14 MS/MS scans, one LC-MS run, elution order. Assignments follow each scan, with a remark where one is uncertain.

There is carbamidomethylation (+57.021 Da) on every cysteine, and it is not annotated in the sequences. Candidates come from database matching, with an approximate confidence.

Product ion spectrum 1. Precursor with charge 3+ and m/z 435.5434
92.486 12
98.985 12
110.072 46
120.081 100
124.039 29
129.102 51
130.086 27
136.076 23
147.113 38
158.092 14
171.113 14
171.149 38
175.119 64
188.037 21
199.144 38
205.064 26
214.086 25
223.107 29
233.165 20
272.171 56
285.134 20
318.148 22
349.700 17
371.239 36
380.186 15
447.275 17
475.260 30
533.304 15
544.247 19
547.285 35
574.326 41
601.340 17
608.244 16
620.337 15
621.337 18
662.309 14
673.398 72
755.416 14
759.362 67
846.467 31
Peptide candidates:
1. LGM(+15.99)LDPDERDK	0.99
Ion assignments:
129.102  y1-H2O
130.086  y1-NH3
147.113  y1
171.113  b2
318.148  b3
380.186  y6(2+)
547.285  y4
662.309  y5
759.362  y6

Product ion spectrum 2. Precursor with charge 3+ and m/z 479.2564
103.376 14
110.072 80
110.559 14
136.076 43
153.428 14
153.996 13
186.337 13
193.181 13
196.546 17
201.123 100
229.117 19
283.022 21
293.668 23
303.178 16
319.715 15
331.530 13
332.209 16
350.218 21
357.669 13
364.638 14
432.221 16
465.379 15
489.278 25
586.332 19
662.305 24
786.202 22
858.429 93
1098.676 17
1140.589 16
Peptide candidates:
1. DLLVHPVTEEGAR	0.90
Ion assignments:
110.072  immonium H
201.123  a2
229.117  b2
303.178  y3
350.218  internal LVH
432.221  y4
662.305  y6
858.429  y8

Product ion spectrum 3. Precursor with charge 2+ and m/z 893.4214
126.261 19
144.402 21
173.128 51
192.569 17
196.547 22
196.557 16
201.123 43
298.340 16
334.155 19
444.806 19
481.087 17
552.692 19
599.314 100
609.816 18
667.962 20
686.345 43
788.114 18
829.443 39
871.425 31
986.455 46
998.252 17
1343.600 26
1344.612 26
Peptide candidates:
1. SLELNGWDGQSPPTER	0.90
Ion assignments:
173.128  a2
201.123  b2
599.314  y5
686.345  y6
871.425  y8
986.455  y9
1343.600  y12
1344.612  y12 iso1

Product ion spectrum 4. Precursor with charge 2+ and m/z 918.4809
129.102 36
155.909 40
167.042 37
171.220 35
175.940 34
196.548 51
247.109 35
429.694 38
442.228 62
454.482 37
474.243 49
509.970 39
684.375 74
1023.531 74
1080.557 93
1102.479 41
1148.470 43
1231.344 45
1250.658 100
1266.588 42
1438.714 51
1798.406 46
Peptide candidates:
1. GLGGIGMGLGPGGQPINANR	0.90
Ion assignments:
474.243  y4
684.375  y6
1023.531  y10
1080.557  y11
1250.658  y13
1438.714  y15

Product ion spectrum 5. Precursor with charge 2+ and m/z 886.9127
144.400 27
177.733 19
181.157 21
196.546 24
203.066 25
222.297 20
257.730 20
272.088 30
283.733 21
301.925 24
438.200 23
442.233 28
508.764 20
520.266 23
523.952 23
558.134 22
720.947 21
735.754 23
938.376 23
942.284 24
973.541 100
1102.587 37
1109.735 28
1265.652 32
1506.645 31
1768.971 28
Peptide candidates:
1. SDSSMYEPVNFQLQK	0.90
Ion assignments:
203.066  b2
272.088  b3-H2O
973.541  y8
1102.587  y9
1265.652  y10

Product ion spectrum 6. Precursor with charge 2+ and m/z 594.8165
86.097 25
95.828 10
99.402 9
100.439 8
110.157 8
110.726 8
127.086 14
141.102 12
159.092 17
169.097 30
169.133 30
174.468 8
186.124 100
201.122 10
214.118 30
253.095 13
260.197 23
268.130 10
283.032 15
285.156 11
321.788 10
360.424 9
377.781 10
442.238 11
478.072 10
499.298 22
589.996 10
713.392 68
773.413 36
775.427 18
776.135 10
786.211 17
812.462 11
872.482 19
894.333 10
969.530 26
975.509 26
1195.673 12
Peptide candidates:
1. NVAEWTIDLK	0.90
Ion assignments:
86.097  immonium L/I
159.092  immonium W
186.124  a2
214.118  b2
260.197  y2
268.130  b3-NH3
285.156  b3
775.427  y6
975.509  y8

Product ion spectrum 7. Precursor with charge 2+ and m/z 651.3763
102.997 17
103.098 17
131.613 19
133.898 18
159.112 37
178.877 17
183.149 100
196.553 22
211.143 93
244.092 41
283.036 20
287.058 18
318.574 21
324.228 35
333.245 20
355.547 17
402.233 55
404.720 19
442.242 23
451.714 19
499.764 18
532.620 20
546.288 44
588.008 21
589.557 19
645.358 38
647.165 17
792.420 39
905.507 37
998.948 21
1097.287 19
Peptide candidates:
1. SVPLLFVGSPSAK	0.90
Ion assignments:
159.112  a2
324.228  internal PLL
402.233  y4
546.288  y6
645.358  y7
792.420  y8
905.507  y9

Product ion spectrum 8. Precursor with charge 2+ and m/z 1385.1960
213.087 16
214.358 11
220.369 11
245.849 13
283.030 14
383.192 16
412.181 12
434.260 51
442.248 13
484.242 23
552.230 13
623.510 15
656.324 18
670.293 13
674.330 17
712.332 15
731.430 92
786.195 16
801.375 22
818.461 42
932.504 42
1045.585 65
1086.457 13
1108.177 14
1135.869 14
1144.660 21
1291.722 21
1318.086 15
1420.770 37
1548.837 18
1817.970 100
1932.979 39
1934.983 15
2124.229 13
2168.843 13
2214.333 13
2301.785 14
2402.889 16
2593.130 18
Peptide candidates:
1. GLETTATYDPATQEFVLNSPTVSSIK	0.90
Ion assignments:
213.087  internal DP
383.192  b4-H2O
434.260  y4
484.242  b5-H2O
656.324  b7-H2O
674.330  b7
731.430  y7
818.461  y8
932.504  y9
1045.585  y10
1144.660  y11
1291.722  y12
1420.770  y13
1548.837  y14
1817.970  y17
1932.979  y18

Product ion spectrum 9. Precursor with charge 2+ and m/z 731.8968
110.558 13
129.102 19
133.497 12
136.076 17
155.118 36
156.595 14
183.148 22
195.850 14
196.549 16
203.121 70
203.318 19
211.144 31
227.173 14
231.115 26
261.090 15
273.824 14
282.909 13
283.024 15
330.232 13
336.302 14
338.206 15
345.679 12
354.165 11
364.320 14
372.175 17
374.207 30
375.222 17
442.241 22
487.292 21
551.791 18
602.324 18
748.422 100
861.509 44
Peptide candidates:
1. VMEELLPLYIDK	0.90
Ion assignments:
129.102  y1-H2O
136.076  immonium Y
203.121  a2
231.115  b2
354.165  internal EEL-H2O
372.175  internal EEL
374.207  internal PLY
375.222  y3
487.292  internal LPLY
748.422  y6
861.509  y7

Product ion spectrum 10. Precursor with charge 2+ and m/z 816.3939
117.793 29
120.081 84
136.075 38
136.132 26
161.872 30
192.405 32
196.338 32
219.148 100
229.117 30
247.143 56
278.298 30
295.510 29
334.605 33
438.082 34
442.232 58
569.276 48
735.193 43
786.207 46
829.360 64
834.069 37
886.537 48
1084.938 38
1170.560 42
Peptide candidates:
1. VFSAGLDIMEMYQK	0.90
Ion assignments:
120.081  immonium F
136.075  immonium Y
219.148  a2
229.117  internal LD
247.143  b2
569.276  y4
829.360  y6
1170.560  y9

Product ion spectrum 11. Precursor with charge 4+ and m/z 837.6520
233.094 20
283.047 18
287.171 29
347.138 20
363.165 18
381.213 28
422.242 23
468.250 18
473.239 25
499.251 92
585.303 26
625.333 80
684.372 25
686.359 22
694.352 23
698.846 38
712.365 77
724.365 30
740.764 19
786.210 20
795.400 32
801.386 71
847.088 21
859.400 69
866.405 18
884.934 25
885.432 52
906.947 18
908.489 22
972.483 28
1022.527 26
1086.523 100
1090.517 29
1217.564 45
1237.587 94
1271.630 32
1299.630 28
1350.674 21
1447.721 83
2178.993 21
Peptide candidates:
1. TGKPDPGEVFRDPPFQFNTMNLM(+15.99)SPFSFK	0.90
Ion assignments:
233.094  internal TM
287.171  b3
347.138  internal NTM
363.165  internal FNT
381.213  y3
499.251  b5
625.333  y5
686.359  internal PGEVFR
694.352  y6-H2O
698.846  b13(2+)
712.365  y6
795.400  y7-CH4SO
859.400  y7
884.934  b16(2+)
885.432  b16(2+) iso1
908.489  y8-CH4SO
972.483  y8
1022.527  y9-CH4SO
1086.523  y9
1217.564  y10
1271.630  a12
1299.630  b12

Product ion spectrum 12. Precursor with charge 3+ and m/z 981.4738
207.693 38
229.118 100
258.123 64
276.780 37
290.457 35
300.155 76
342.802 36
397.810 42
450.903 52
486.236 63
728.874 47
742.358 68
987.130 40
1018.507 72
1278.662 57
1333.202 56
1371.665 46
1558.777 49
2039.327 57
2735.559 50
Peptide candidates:
1. DLAWYQNSLNDGSTVFIYLHGNTGTR	0.60
2. other	0.40
Ion assignments:
229.118  b2
258.123  internal AW
300.155  b3
486.236  b4
742.358  y7
1018.507  y9
1278.662  y11

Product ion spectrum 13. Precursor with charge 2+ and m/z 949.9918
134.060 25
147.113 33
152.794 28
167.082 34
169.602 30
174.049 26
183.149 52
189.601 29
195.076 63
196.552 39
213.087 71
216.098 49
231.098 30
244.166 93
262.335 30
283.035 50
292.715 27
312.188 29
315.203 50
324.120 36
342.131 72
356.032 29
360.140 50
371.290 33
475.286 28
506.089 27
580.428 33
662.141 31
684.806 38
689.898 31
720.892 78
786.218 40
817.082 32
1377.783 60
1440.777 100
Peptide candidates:
1. ETEVPLEM(+15.99)DIQGLLAPK	0.90
Ion assignments:
147.113  y1
213.087  b2-H2O
231.098  b2
244.166  y2
315.203  y3
342.131  b3-H2O
360.140  b3
720.892  y13(2+)
1440.777  y13

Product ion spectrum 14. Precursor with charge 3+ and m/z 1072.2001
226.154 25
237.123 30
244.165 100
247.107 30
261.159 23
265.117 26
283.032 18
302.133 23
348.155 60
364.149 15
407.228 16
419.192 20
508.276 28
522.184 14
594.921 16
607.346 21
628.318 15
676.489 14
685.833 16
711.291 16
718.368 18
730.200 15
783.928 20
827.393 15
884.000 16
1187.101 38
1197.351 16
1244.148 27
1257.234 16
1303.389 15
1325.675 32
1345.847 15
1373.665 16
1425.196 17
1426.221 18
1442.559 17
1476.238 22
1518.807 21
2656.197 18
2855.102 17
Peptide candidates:
1. YTTAEYIDSLQSFEIRDSDIFLVTYPK	0.90
Ion assignments:
226.154  y2-H2O
237.123  a2
244.165  y2
247.107  b2-H2O
261.159  internal IF
265.117  b2
302.133  internal TAE
348.155  b3-H2O
364.149  internal AEY
407.228  y3
419.192  b4-H2O
508.276  y4
607.346  y5
711.291  b6-H2O
783.928  y13(2+)
1187.101  y20(2+)

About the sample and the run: Taxon: Sparus aurata. Liver proteins extracted in urea/thiourea/CHAPS, cleaned up, SP3 digestion with Trypsin/LysC; 500 ng peptides on nanoLC (50 cm C18 EASY-Spray) coupled to Q Exactive, positive-mode DDA top-10 HCD, label-free. Enzyme: trypsin. Instrument: Q Exactive.